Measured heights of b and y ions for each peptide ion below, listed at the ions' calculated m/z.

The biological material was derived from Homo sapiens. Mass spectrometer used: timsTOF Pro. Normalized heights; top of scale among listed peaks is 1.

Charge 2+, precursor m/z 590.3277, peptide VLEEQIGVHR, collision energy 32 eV
Masse 312.178 Int. 0.05 y2
Masse 342.202 Int. 0.43 b3
Masse 411.246 Int. 0.10 y3
Masse 468.268 Int. 1.00 y4
Masse 471.245 Int. 0.19 b4
Masse 581.352 Int. 0.59 y5
Masse 599.304 Int. 0.14 b5
Masse 709.410 Int. 0.44 y6
Masse 838.453 Int. 0.32 y7
Masse 967.496 Int. 0.52 y8
Masse 1005.536 Int. 0.05 b9
Masse 1080.580 Int. 0.40 y9

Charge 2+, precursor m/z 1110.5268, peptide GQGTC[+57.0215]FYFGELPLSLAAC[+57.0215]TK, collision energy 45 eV
Masse 408.191 Int. 0.79 y3
Masse 479.228 Int. 0.48 y4
Masse 504.187 Int. 0.64 b5
Masse 550.265 Int. 1.00 y5
Masse 651.256 Int. 0.47 b6
Masse 663.349 Int. 0.11 y6
Masse 750.381 Int. 0.38 y7
Masse 814.319 Int. 0.22 b7
Masse 960.518 Int. 0.98 y9
Masse 961.387 Int. 0.50 b8
Masse 1073.602 Int. 0.45 y10
Masse 1147.451 Int. 0.21 b10
Masse 1202.645 Int. 0.11 y11
Masse 1259.666 Int. 0.50 y12
Masse 1260.535 Int. 0.20 b11
Masse 1406.735 Int. 0.22 y13
Masse 1470.672 Int. 0.46 b13
Masse 1557.704 Int. 0.12 b14
Masse 1569.798 Int. 0.47 y14

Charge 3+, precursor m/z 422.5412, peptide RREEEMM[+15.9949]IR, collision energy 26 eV
Masse 286.151 Int. 0.05 b4++
Masse 288.203 Int. 0.46 y2
Masse 350.672 Int. 0.26 b5++
Masse 416.193 Int. 1.00 b6++
Masse 435.238 Int. 0.31 y3
Masse 489.710 Int. 0.58 b7++
Masse 546.252 Int. 0.36 b8++
Masse 555.258 Int. 0.47 y8++
Masse 566.279 Int. 0.56 y4
Masse 571.295 Int. 0.52 b4
Masse 695.321 Int. 0.11 y5
Masse 700.337 Int. 0.16 b5
Masse 831.378 Int. 0.14 b6

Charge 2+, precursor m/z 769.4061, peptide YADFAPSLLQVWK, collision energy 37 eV
Masse 235.108 Int. 0.30 b2
Masse 333.192 Int. 0.15 y2
Masse 350.135 Int. 0.48 b3
Masse 432.261 Int. 0.20 y3
Masse 497.203 Int. 0.17 b4
Masse 560.319 Int. 0.22 y4
Masse 568.240 Int. 0.42 b5
Masse 665.293 Int. 0.11 b6
Masse 673.403 Int. 0.24 y5
Masse 786.487 Int. 0.16 y6
Masse 865.409 Int. 0.10 b8
Masse 873.519 Int. 0.21 y7
Masse 970.572 Int. 1.00 y8
Masse 1041.609 Int. 0.10 y9
Masse 1188.678 Int. 0.09 y10
Masse 1303.704 Int. 0.09 y11
Masse 1391.699 Int. 0.05 b12

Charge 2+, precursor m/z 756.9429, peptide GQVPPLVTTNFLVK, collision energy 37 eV
Masse 285.156 Int. 0.75 b3
Masse 359.265 Int. 0.72 y3
Masse 479.261 Int. 0.62 b5
Masse 506.334 Int. 0.51 y4
Masse 592.345 Int. 1.00 b6
Masse 620.377 Int. 0.42 y5
Masse 691.414 Int. 0.79 b7
Masse 721.424 Int. 0.14 y6
Masse 822.472 Int. 0.40 y7
Masse 921.540 Int. 0.72 y8
Masse 1007.552 Int. 0.31 b10
Masse 1034.625 Int. 0.75 y9
Masse 1131.677 Int. 0.63 y10
Masse 1154.620 Int. 0.52 b11
Masse 1228.730 Int. 0.89 y11
Masse 1327.798 Int. 0.27 y12

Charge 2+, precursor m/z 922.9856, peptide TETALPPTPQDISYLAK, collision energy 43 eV
Masse 231.098 Int. 0.46 b2
Masse 332.145 Int. 0.90 b3
Masse 403.182 Int. 0.62 b4
Masse 516.266 Int. 1.00 b5
Masse 581.329 Int. 0.16 y5
Masse 613.319 Int. 0.16 b6
Masse 694.413 Int. 0.18 y6
Masse 710.372 Int. 0.28 b7
Masse 809.440 Int. 0.36 y7
Masse 811.420 Int. 0.22 b8
Masse 908.472 Int. 0.32 b9
Masse 1034.552 Int. 0.06 y9
Masse 1135.599 Int. 0.30 y10
Masse 1329.705 Int. 0.42 y12

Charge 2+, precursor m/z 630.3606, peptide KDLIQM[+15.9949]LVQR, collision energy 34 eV
Masse 244.129 Int. 0.28 b2
Masse 303.178 Int. 0.16 y2
Masse 357.213 Int. 0.44 b3
Masse 402.246 Int. 1.00 y3
Masse 470.297 Int. 0.50 b4
Masse 515.330 Int. 0.17 y4
Masse 598.356 Int. 0.35 b5
Masse 662.365 Int. 0.54 y5
Masse 745.391 Int. 0.14 b6
Masse 790.424 Int. 0.37 y6
Masse 858.475 Int. 0.26 b7
Masse 903.508 Int. 0.18 y7
Masse 957.544 Int. 0.04 b8
Masse 1016.592 Int. 0.47 y8
Masse 1131.619 Int. 0.23 y9

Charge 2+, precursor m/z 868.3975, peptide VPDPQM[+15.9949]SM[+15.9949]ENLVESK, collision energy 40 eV
Masse 234.145 Int. 0.72 y2
Masse 363.187 Int. 1.00 y3
Masse 462.256 Int. 0.63 y4
Masse 684.302 Int. 0.79 b6
Masse 771.334 Int. 0.61 b7
Masse 818.425 Int. 0.28 y7
Masse 1047.412 Int. 0.46 b9
Masse 1052.493 Int. 0.12 y9
Masse 1161.455 Int. 0.51 b10
Masse 1373.608 Int. 0.32 b12